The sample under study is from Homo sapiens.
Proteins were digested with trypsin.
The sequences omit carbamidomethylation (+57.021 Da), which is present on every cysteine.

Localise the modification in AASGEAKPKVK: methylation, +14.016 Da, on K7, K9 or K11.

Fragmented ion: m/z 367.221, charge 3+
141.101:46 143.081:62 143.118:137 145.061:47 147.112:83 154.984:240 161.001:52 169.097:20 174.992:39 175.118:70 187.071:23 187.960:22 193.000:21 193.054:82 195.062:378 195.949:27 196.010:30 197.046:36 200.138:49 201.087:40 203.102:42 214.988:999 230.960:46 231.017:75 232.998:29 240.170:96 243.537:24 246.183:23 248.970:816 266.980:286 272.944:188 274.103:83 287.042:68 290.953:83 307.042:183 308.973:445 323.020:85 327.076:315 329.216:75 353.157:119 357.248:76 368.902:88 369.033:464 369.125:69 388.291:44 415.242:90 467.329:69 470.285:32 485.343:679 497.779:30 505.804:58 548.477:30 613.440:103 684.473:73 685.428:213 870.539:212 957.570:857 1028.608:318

AASGEAKPK(me)VK, with K9 as the site. The assignment to K9 agrees with y3 at 388.291 and y4 at 485.343, while the assignment to K7 does not. y1 at 147.112 and y2 at 246.183 can be explained by K9 but not by K11.

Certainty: very likely
Peak assignments: b2 = 143.08, y1 = 147.11, y2 = 246.18, int SGE = 274.10, y3 = 388.29, y9-18^2 = 470.29, y4 = 485.34, y10-18^2 = 505.80, y5 = 613.44, y6 = 684.47, y8 = 870.54, y9 = 957.57, y10 = 1028.61